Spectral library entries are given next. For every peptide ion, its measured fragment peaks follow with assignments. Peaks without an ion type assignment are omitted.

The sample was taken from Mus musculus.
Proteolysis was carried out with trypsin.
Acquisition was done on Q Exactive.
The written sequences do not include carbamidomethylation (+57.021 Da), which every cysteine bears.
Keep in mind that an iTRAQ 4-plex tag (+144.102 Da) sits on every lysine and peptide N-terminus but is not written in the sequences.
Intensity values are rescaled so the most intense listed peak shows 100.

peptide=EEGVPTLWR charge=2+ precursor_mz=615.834
	145.108	41 "tag ion"
	158.092	13 "y1-NH3+"
	159.092	28 "immonium W"
	175.119	82 "y1+"
	181.097	11 "internal PT-H2O"
	199.108	11 "internal PT"
	246.156	34 "a1+"
	274.152	45 "b1+"
	344.171	24 "y2-NH3+"
	361.199	11 "y2+"
	403.193	17 "b2+"
	460.217	73 "b3+"
	474.284	11 "y3+"
	531.290	43 "a4+"
	559.284	81 "b4+"
	655.357	22 "y5-NH3+"
	672.383	100 "y5+"
	739.375	15 "b6-H2O+"
	828.473	58 "y7+"
	957.515	63 "y8+"
Confidence: very high

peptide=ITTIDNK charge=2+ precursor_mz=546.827
	145.108	79 "tag ion"
	230.198	17 "a1+"
	258.193	26 "b1+"
	291.215	56 "y1+"
	359.241	7 "b2+"
	388.231	15 "y2-NH3+"
	405.258	100 "y2+"
	442.278	17 "b3-H2O+"
	460.289	12 "b3+"
	520.285	34 "y3+"
	633.372	17 "y4+"
	688.400	16 "b5+"
	734.418	24 "y5+"
	818.439	7 "y6-NH3+"
	835.467	53 "y6+"
Confidence: very high

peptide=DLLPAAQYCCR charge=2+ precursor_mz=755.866
	136.076	16 "immonium Y"
	145.109	29 "tag ion"
	175.119	26 "y1+"
	240.134	8 "internal PAA"
	260.136	65 "b1+"
	345.225	17 "a2+"
	373.220	47 "b2+"
	458.310	14 "a3+"
	486.305	12 "b3+"
	857.339	9 "y6+"
	928.374	9 "y7+"
	1008.405	8 "y8-NH3+"
	1025.429	100 "y8+"
	1138.510	10 "y9+"
Confidence: very high